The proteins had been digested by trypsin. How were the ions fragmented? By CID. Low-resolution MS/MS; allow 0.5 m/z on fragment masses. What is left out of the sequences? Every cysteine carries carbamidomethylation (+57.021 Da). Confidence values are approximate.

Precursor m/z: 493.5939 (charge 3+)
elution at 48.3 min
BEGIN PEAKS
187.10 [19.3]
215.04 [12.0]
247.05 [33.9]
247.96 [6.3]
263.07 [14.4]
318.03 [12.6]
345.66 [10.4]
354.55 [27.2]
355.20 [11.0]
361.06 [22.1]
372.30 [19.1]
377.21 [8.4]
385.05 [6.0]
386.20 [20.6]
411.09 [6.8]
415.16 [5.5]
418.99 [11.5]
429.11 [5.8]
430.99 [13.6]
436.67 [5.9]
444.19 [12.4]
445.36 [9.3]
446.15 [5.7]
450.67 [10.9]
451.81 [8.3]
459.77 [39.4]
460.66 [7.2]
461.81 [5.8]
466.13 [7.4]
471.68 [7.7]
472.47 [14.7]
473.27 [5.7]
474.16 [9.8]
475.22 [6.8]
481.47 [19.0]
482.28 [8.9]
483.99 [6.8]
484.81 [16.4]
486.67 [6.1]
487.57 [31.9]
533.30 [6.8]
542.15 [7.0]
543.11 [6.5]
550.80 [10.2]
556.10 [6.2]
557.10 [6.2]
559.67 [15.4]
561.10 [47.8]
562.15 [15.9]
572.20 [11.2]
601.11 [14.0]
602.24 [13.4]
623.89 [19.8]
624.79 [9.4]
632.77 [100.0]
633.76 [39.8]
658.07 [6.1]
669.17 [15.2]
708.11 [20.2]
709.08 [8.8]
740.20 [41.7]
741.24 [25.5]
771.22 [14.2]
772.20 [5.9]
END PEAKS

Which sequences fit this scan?
1) TIKEEGLM[Oxidation]SLWR (0.99)

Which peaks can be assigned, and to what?
215.04  b2
354.55  y5 2+
361.06  y2
377.21  b7-H2O 2+
386.20  b7 2+
411.09  y6 2+
450.67  b8-H2O 2+
459.77  b8 2+ or y11 3+
474.16  y3
487.57  prec-H2O 3+
550.80  b10-H2O 2+
559.67  b10 2+ or y9-H2O 2+
561.10  y4
562.15  y4 13C
601.11  b5
632.77  y10 2+
658.07  b6
708.11  y5
709.08  y5 13C
771.22  b7
772.20  b7 13C

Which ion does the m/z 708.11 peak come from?
The identity of the m/z 708.11 peak is y5: the last 5 residues (MSLWR), charge 1+.